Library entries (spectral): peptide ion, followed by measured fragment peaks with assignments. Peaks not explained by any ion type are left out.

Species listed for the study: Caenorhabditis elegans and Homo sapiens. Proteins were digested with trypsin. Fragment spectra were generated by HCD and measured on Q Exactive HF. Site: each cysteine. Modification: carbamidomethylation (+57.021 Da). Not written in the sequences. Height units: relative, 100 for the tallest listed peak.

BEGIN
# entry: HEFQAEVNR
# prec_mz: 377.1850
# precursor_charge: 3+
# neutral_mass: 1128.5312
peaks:
84.045; 100 (imm. E-H2O)
87.056; 3 (imm. N)
101.072; 9 (imm. Q)
102.056; 44 (imm. E)
110.072; 42 (imm. H)
112.087; 7 (imm. R-NH3)
120.081; 37 (imm. F)
158.092; 8 (y_1-NH3+)
173.092; 6 (internal AE-CO)
175.119; 38 (y_1+)
201.087; 8 (internal AE)
239.114; 14 (a_2+)
249.097; 10 (b_2-H2O+)
267.109; 59 (b_2+)
271.621; 6 (b_4++)
272.136; 23 (y_2-NH3+)
289.162; 38 (y_2+)
371.204; 6 (y_3-NH3+)
388.231; 65 (y_3+)
396.167; 40 (b_3-H2O+)
414.177; 35 (b_3+)
499.264; 22 (y_4-H2O+)
514.242; 3 (a_4+)
517.274; 35 (y_4+)
542.235; 14 (b_4+)
585.282; 3 (a_5+)
588.312; 20 (y_5+)
596.248; 7 (b_5-NH3+)
613.271; 8 (b_5+)
END
Match confidence: confident, 99%

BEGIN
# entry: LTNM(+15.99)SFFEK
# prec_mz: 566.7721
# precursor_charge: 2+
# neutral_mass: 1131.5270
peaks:
84.045; 12 (imm. E-H2O)
84.081; 26 (imm. K-NH3)
86.097; 100 (imm. L/I)
87.056; 9 (imm. N)
102.056; 9 (imm. E)
120.081; 23 (imm. F)
129.103; 29 (y_1-H2O+)
130.086; 21 (y_1-NH3+)
147.113; 35 (y_1+)
187.145; 24 (a_2+)
197.128; 8 (b_2-H2O+)
215.140; 15 (b_2+)
216.098; 4 (internal TN)
258.145; 10 (y_2-H2O+)
262.085; 4 (internal NM(+15.99))
276.156; 8 (y_2+)
423.225; 10 (y_3+)
570.290; 6 (y_4+)
657.324; 9 (y_5+)
740.364; 4 (y_6-CH4SO+)
804.355; 4 (y_6+)
854.404; 8 (y_7-CH4SO+)
918.405; 5 (y_7+)
955.457; 5 (y_8-CH4SO+)
1019.456; 4 (y_8+)
END
Match confidence: confident, 99%

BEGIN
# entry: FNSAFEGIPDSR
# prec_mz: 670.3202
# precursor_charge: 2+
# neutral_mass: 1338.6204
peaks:
102.056; 20 (imm. E)
120.081; 100 (imm. F)
175.119; 35 (y_1+)
262.118; 18 (b_2+)
262.151; 60 (y_2+)
331.140; 15 (b_3-H2O+)
397.210; 8 (internal EGIP)
457.203; 8 (y_4-NH3+)
474.229; 24 (y_4+)
644.338; 23 (y_6+)
773.379; 19 (y_7+)
920.449; 24 (y_8+)
991.479; 9 (y_9+)
1078.518; 17 (y_10+)
END
Match confidence: confident, 99%

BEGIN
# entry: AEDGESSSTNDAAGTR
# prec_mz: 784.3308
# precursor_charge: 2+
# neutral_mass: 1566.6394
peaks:
173.056; 13 (internal DG)
173.092; 52 (a_2+)
175.119; 28 (y_1+)
187.071; 21 (internal GE)
201.087; 59 (b_2+)
227.066; 9 (internal ED-H2O)
245.076; 10 (internal ED)
256.093; 10 (internal GES-H2O)
258.107; 6 (internal DAA)
274.103; 12 (internal GES)
276.164; 8 (y_2+)
284.088; 12 (internal EDG-H2O)
302.099; 37 (internal EDG)
316.114; 20 (b_3+)
333.187; 26 (y_3+)
373.135; 15 (b_4+)
389.131; 13 (internal DGES)
404.225; 21 (y_4+)
475.262; 34 (y_5+)
502.177; 9 (b_5+)
590.290; 16 (y_6+)
704.333; 27 (y_7+)
805.380; 40 (y_8+)
892.407; 46 (y_9+)
979.445; 63 (y_10+)
1048.468; 11 (y_11-H2O+)
1066.476; 100 (y_11+)
1195.518; 9 (y_12+)
1252.541; 17 (y_13+)
1367.560; 20 (y_14+)
END
Match confidence: confident, 99%

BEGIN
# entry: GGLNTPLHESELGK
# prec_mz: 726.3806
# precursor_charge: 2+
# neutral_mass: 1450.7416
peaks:
102.055; 17 (imm. E)
110.072; 74 (imm. H)
129.103; 76 (y_1-H2O+)
130.087; 48 (y_1-NH3+)
147.113; 75 (y_1+)
186.123; 20 (y_2-H2O+)
188.104; 14 (internal NT-CO)
198.087; 14 (internal NT-H2O)
200.139; 23 (a_3+)
204.134; 91 (y_2+)
216.098; 47 (internal NT)
228.134; 60 (b_3+)
267.111; 17 (internal HE)
313.151; 16 (internal NTP)
317.218; 35 (y_3+)
342.178; 14 (b_4+)
400.200; 17 (y_7++)
425.213; 18 (b_5-H2O+)
505.270; 29 (y_9++)
533.298; 23 (y_5+)
662.337; 29 (y_6+)
693.323; 22 (internal PLHESE)
717.374; 21 (prec-H2O++)
717.866; 18 (prec-NH3++)
799.398; 46 (y_7+)
1009.537; 100 (y_9+)
1110.576; 22 (y_10+)
1135.536; 16 (b_11+)
1224.630; 25 (y_11+)
END
Match confidence: confident, 99%

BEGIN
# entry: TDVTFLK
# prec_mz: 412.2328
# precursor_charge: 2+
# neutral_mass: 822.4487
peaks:
72.081; 42 (imm. V)
74.061; 21 (a_1+)
84.081; 24 (imm. K-NH3)
86.097; 100 (imm. L/I)
88.040; 3 (imm. D)
120.081; 19 (imm. F)
129.102; 33 (y_1-H2O+)
130.087; 17 (y_1-NH3+)
147.113; 28 (y_1+)
189.088; 10 (a_2+)
217.082; 10 (b_2+)
260.197; 10 (y_2+)
316.152; 3 (b_3+)
407.267; 4 (y_3+)
508.314; 6 (y_4+)
607.387; 5 (y_5+)
722.409; 3 (y_6+)
END
Match confidence: confident, 99%